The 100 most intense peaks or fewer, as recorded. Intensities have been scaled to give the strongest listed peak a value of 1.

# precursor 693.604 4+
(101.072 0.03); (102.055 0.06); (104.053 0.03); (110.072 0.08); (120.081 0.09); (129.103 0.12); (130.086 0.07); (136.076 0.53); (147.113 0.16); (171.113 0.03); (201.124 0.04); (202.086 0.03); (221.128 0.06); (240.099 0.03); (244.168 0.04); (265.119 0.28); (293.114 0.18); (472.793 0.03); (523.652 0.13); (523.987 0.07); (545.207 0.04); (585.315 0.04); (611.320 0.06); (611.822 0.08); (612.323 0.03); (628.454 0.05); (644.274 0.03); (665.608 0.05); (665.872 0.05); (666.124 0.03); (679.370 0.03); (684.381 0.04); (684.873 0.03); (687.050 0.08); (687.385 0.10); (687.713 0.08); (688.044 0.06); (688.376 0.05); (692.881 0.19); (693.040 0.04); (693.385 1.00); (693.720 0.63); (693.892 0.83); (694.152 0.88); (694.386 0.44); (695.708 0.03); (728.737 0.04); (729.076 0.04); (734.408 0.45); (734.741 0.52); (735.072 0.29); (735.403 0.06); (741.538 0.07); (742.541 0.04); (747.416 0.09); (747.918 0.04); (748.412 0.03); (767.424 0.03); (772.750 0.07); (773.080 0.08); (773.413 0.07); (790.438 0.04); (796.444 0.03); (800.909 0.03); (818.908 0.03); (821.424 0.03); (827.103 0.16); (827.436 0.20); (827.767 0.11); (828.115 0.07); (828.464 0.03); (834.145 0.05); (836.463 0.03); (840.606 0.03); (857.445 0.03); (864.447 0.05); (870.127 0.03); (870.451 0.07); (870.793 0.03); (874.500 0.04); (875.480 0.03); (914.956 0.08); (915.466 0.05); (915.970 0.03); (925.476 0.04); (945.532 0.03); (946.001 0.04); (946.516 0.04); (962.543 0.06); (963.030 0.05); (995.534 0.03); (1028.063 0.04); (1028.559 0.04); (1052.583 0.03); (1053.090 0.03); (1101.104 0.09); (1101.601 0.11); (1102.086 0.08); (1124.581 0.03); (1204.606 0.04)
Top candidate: YEYDPSFAIRGLHYDVQRAVLMK - 90%
Chemical formula: C127H191N33O35S | Intensity explained: 36% | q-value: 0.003 | Measured neutral mass: 2770.387 Da | Order not shown by the fragments: S6-D15, V16-M22
Assigned peaks:
imm Q 101.072
imm E 102.055
imm M 104.053
imm H 110.072
imm F 120.081
y1-H2O 129.103
y1-NH3 130.086
imm Y 136.076
y1 147.113
int. GL 171.113
a2 265.119
b2 293.114
y8²⁺ 472.793
y19³⁺ 734.408
y19³⁺+i 734.741
y19³⁺+2i 735.072
y19³⁺+3i 735.403
y20³⁺ 772.750
y20³⁺+i 773.080
y20³⁺+2i 773.413
y21³⁺ 827.103
y21³⁺+i 827.436
y21³⁺+2i 827.767
y22³⁺ 870.127
y18²⁺ 1052.583
y18²⁺+i 1053.090
y19²⁺ 1101.104
y19²⁺+i 1101.601

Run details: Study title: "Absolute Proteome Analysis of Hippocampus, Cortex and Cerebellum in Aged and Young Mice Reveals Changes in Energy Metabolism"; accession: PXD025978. The sample is from Mus musculus. Recorded for this sample: strain: C57BL/10J; extract: SDS lysate, MED FASP LysC and trypsin digest. Enzyme used for proteolysis: trypsin. Tandem mass spectra were obtained on Q Exactive HF by means of HCD fragmentation.